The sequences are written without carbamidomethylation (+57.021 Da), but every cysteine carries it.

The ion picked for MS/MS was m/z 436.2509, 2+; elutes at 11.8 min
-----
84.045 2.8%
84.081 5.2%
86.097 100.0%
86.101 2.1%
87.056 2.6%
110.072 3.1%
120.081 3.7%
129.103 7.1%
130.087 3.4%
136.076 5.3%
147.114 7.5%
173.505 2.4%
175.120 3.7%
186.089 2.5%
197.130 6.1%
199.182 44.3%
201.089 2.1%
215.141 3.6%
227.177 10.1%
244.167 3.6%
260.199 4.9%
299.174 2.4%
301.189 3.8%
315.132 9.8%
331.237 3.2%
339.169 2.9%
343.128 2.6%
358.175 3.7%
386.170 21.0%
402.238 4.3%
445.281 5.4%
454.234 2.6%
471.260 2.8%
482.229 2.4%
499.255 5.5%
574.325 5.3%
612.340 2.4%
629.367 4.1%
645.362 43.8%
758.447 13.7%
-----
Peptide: ELNLTGPK (firm)
Elemental formula: C38H66N10O13 | Mass error: +7.1 ppm | Share of listed intensity explained: 42% | Bonds covered: 5 of 7 | Source protein: 26S proteasome regulatory subunit RPN1 (RPN1, P38764) | Residues: 345-352 | Protein's organism: Saccharomyces cerevisiae
Fragment assignments: 147.114 = y1 | 244.167 = y2 | 301.189 = y3 | 402.238 = y4 | 629.367 = y6 | 129.103 = y1-H2O | 130.087 = y1-NH3 | 612.340 = y6-NH3 | 339.169 = b3-H2O | 215.141 = a2 | 84.045 = E-H2O immonium | 84.081 = K-NH3 immonium | 86.097 = L/I immonium | 87.056 = N immonium
Likely interfering peptide: LLAENAIK, charge 2, m/z 436.27; its peaks: 227.177 = b2 | 260.199 = y2 | 331.237 = y3 | 445.281 = y4 | 574.325 = y5 | 645.362 = y6 | 758.447 = y7

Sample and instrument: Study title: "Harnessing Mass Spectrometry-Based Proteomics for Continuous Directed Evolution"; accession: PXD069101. Species: Saccharomyces cerevisiae. Experimental condition: method: nano C18 LC, Orbitrap Fusion DDA, label-free. The proteins were cleaved with trypsin. Precursor fragmentation: HCD.